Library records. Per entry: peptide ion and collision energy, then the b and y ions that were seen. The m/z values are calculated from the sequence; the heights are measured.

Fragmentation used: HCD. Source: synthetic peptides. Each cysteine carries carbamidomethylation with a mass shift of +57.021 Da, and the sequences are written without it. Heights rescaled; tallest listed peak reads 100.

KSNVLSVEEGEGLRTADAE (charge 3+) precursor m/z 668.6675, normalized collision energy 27
Mz 148.060 | int 100 | annotation y1
Mz 893.453 | int 76 | annotation b17(2+)
Mz 928.971 | int 47 | annotation b18(2+)
Mz 832.416 | int 37 | annotation y8
Mz 219.098 | int 30 | annotation y2
Mz 835.939 | int 26 | annotation b16(2+)
Mz 728.430 | int 25 | annotation b7
Mz 662.310 | int 24 | annotation y6
Mz 542.330 | int 22 | annotation b5
Mz 749.897 | int 21 | annotation b14(2+)
Mz 857.473 | int 20 | annotation b8
Mz 1018.480 | int 17 | annotation y10
Mz 429.240 | int 14 | annotation b8(2+)
Mz 429.246 | int 14 | annotation b4
Mz 986.515 | int 13 | annotation b9
Mz 629.362 | int 12 | annotation b6
Mz 961.458 | int 8 | annotation y9
Mz 1043.537 | int 7 | annotation b10
Mz 1147.523 | int 7 | annotation y11
Mz 775.394 | int 6 | annotation y7
Mz 509.744 | int 4 | annotation y10(2+)
Mz 506.209 | int 4 | annotation y5
Mz 1229.601 | int 4 | annotation b12
Mz 315.184 | int 4 | annotation b6(2+)
Mz 493.761 | int 4 | annotation b9(2+)
Mz 522.272 | int 4 | annotation b10(2+)
Mz 574.265 | int 3 | annotation y11(2+)
Mz 334.124 | int 3 | annotation y3
Mz 586.793 | int 3 | annotation b11(2+)

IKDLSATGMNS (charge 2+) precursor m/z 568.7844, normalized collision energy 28
Mz 220.093 | int 100 | annotation y2
Mz 917.476 | int 66 | annotation b9
Mz 786.436 | int 55 | annotation b8
Mz 729.414 | int 27 | annotation b7
Mz 242.186 | int 26 | annotation b2
Mz 357.213 | int 24 | annotation b3
Mz 509.202 | int 24 | annotation y5
Mz 628.366 | int 23 | annotation b6
Mz 470.297 | int 22 | annotation b4
Mz 557.329 | int 17 | annotation b5
Mz 1023.478 | int 13 | annotation y10
Mz 512.242 | int 12 | annotation y10(2+)
Mz 1031.519 | int 12 | annotation b10
Mz 106.050 | int 12 | annotation y1
Mz 516.263 | int 11 | annotation b10(2+)
Mz 351.133 | int 11 | annotation y3
Mz 408.155 | int 10 | annotation y4
Mz 667.272 | int 10 | annotation y7
Mz 580.240 | int 9 | annotation y6
Mz 393.721 | int 7 | annotation b8(2+)
Mz 459.242 | int 3 | annotation b9(2+)
Mz 365.211 | int 2 | annotation b7(2+)
Mz 780.356 | int 2 | annotation y8
Mz 895.383 | int 1 | annotation y9

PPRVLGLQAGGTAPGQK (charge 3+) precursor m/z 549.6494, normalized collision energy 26
Mz 431.269 | int 100 | annotation b8(2+)
Mz 715.373 | int 72 | annotation y8
Mz 786.410 | int 55 | annotation y9
Mz 466.787 | int 45 | annotation b9(2+)
Mz 429.246 | int 37 | annotation y4
Mz 733.472 | int 33 | annotation b7
Mz 775.444 | int 22 | annotation y16(2+)
Mz 658.352 | int 21 | annotation y7
Mz 861.531 | int 15 | annotation b8
Mz 367.240 | int 12 | annotation b7(2+)
Mz 495.298 | int 11 | annotation b10(2+)
Mz 500.283 | int 10 | annotation y5
Mz 620.388 | int 9 | annotation b6
Mz 601.330 | int 8 | annotation y6
Mz 393.709 | int 6 | annotation y9(2+)
Mz 609.851 | int 6 | annotation b13(2+)
Mz 457.738 | int 6 | annotation y10(2+)
Mz 563.366 | int 5 | annotation b5
Mz 574.333 | int 4 | annotation b12(2+)
Mz 523.809 | int 4 | annotation b11(2+)
Mz 914.469 | int 3 | annotation y10
Mz 147.113 | int 3 | annotation y1
Mz 932.568 | int 3 | annotation b9
Mz 450.282 | int 2 | annotation b4
Mz 310.698 | int 2 | annotation b6(2+)
Mz 282.187 | int 2 | annotation b5(2+)
Mz 750.918 | int 2 | annotation b16(2+)
Mz 332.193 | int 1 | annotation y3
Mz 351.214 | int 1 | annotation b3
Mz 329.680 | int 1 | annotation y7(2+)
Mz 726.918 | int 1 | annotation y15(2+)
Mz 686.888 | int 1 | annotation b15(2+)
Mz 275.171 | int 1 | annotation y2
Mz 301.169 | int 1 | annotation y6(2+)
Mz 989.589 | int 1 | annotation b10
Mz 215.126 | int 1 | annotation y4(2+)
Mz 1218.695 | int 1 | annotation b13
Mz 1084.575 | int 1 | annotation y12
Mz 1046.611 | int 1 | annotation b11
Mz 358.190 | int 1 | annotation y8(2+)
Mz 514.280 | int 1 | annotation y11(2+)
Mz 225.645 | int 1 | annotation b4(2+)
Mz 250.645 | int 1 | annotation y5(2+)
Mz 195.113 | int 1 | annotation b2
Mz 648.867 | int 1 | annotation y14(2+)
Mz 599.333 | int 1 | annotation y13(2+)

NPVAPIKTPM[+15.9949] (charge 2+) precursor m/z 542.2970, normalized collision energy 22
Mz 702.385 | int 100 | annotation y6
Mz 382.208 | int 56 | annotation b4
Mz 773.423 | int 45 | annotation y7
Mz 311.171 | int 39 | annotation b3
Mz 263.106 | int 18 | annotation y2
Mz 166.053 | int 18 | annotation y1
Mz 212.103 | int 16 | annotation b2
Mz 485.276 | int 15 | annotation y9(2+)
Mz 351.696 | int 15 | annotation y6(2+)
Mz 821.488 | int 9 | annotation b8
Mz 872.491 | int 7 | annotation y8
Mz 918.541 | int 5 | annotation b9
Mz 492.249 | int 3 | annotation y4
Mz 364.154 | int 3 | annotation y3
Mz 387.215 | int 3 | annotation y7(2+)
Mz 459.774 | int 3 | annotation b9(2+)
Mz 436.749 | int 2 | annotation y8(2+)
Mz 605.333 | int 2 | annotation y5
Mz 592.345 | int 2 | annotation b6
Mz 720.440 | int 1 | annotation b7

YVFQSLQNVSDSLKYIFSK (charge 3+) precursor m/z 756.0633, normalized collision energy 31
Mz 864.962 | int 100 | annotation y15(2+)
Mz 263.139 | int 90 | annotation b2
Mz 1002.525 | int 89 | annotation y17(2+)
Mz 1187.631 | int 48 | annotation y10
Mz 821.446 | int 41 | annotation y14(2+)
Mz 381.213 | int 37 | annotation y3
Mz 928.991 | int 32 | annotation y16(2+)
Mz 657.361 | int 26 | annotation y5
Mz 1400.742 | int 22 | annotation y12
Mz 234.145 | int 21 | annotation y2
Mz 764.904 | int 21 | annotation y13(2+)
Mz 147.113 | int 21 | annotation y1
Mz 700.875 | int 20 | annotation y12(2+)
Mz 1100.599 | int 16 | annotation y9
Mz 493.289 | int 11 | annotation y8(2+)
Mz 594.319 | int 11 | annotation y10(2+)
Mz 1052.060 | int 10 | annotation y18(2+)
Mz 494.297 | int 9 | annotation y4
Mz 410.207 | int 8 | annotation b3

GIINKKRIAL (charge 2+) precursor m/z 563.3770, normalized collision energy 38
Mz 842.557 | int 100 | annotation y7
Mz 600.419 | int 49 | annotation y5
Mz 955.641 | int 40 | annotation y8
Mz 728.514 | int 29 | annotation y6
Mz 171.113 | int 24 | annotation b2
Mz 132.102 | int 22 | annotation y1
Mz 472.324 | int 19 | annotation y4
Mz 421.782 | int 17 | annotation y7(2+)
Mz 478.324 | int 17 | annotation y8(2+)
Mz 284.197 | int 10 | annotation b3
Mz 364.761 | int 8 | annotation y6(2+)

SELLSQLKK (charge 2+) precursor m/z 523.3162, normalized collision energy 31
Mz 217.082 | int 100 | annotation b2
Mz 603.382 | int 68 | annotation y5
Mz 829.551 | int 65 | annotation y7
Mz 716.466 | int 62 | annotation y6
Mz 330.166 | int 49 | annotation b3
Mz 415.279 | int 38 | annotation y7(2+)
Mz 147.113 | int 26 | annotation y1
Mz 275.208 | int 15 | annotation y2
Mz 479.800 | int 8 | annotation y8(2+)
Mz 388.292 | int 8 | annotation y3
Mz 443.250 | int 6 | annotation b4
Mz 516.350 | int 5 | annotation y4
Mz 658.341 | int 4 | annotation b6
Mz 530.282 | int 2 | annotation b5

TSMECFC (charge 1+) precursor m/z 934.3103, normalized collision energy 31
Mz 486.148 | int 100 | annotation y3
Mz 326.117 | int 96 | annotation y2
Mz 179.048 | int 47 | annotation y1
Mz 609.201 | int 45 | annotation b5
Mz 449.170 | int 34 | annotation b4
Mz 615.190 | int 22 | annotation y4
Mz 756.269 | int 20 | annotation b6

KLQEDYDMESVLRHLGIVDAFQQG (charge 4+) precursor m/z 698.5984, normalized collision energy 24
Mz 771.723 | int 100 | annotation b20(3+)
Mz 863.432 | int 49 | annotation b22(3+)
Mz 820.746 | int 45 | annotation b21(3+)
Mz 748.044 | int 21 | annotation b19(3+)
Mz 204.098 | int 19 | annotation y2
Mz 709.702 | int 5 | annotation b18(3+)
Mz 670.857 | int 5 | annotation y12(2+)
Mz 676.679 | int 3 | annotation b17(3+)
Mz 1157.081 | int 3 | annotation b20(2+)
Mz 1014.515 | int 2 | annotation b17(2+)
Mz 1230.615 | int 2 | annotation b21(2+)
Mz 332.156 | int 2 | annotation y3
Mz 872.920 | int 2 | annotation b14(2+)
Mz 614.314 | int 1 | annotation b5
Mz 638.984 | int 1 | annotation b16(3+)
Mz 777.378 | int 1 | annotation b6
Mz 1064.049 | int 1 | annotation b18(2+)
Mz 804.390 | int 1 | annotation b13(2+)
Mz 242.186 | int 1 | annotation b2

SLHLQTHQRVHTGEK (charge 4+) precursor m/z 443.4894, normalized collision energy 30
Mz 524.278 | int 100 | annotation y13(3+)
Mz 147.113 | int 23 | annotation y1
Mz 478.592 | int 21 | annotation y12(3+)
Mz 717.384 | int 21 | annotation y12(2+)
Mz 596.813 | int 18 | annotation y10(2+)
Mz 434.225 | int 16 | annotation y4
Mz 201.123 | int 14 | annotation b2
Mz 571.283 | int 13 | annotation y5
Mz 477.759 | int 13 | annotation y8(2+)
Mz 660.842 | int 12 | annotation y11(2+)
Mz 546.289 | int 11 | annotation y9(2+)
Mz 338.182 | int 11 | annotation b3
Mz 364.528 | int 10 | annotation y9(3+)
Mz 333.177 | int 8 | annotation y3

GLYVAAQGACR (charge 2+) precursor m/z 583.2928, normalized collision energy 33
Mz 733.341 | int 100 | annotation y7
Mz 662.304 | int 51 | annotation y6
Mz 334.176 | int 46 | annotation b3
Mz 832.409 | int 36 | annotation y8
Mz 463.208 | int 27 | annotation y4
Mz 591.267 | int 22 | annotation y5
Mz 995.473 | int 10 | annotation y9
Mz 171.113 | int 9 | annotation b2
Mz 175.119 | int 7 | annotation y1
Mz 433.245 | int 5 | annotation b4
Mz 406.187 | int 3 | annotation y3
Mz 504.282 | int 3 | annotation b5
Mz 335.150 | int 2 | annotation y2
Mz 575.319 | int 2 | annotation b6
Mz 296.137 | int 1 | annotation y5(2+)
Mz 331.656 | int 1 | annotation y6(2+)
Mz 416.708 | int 1 | annotation y8(2+)
Mz 498.240 | int 1 | annotation y9(2+)
Mz 367.174 | int 1 | annotation y7(2+)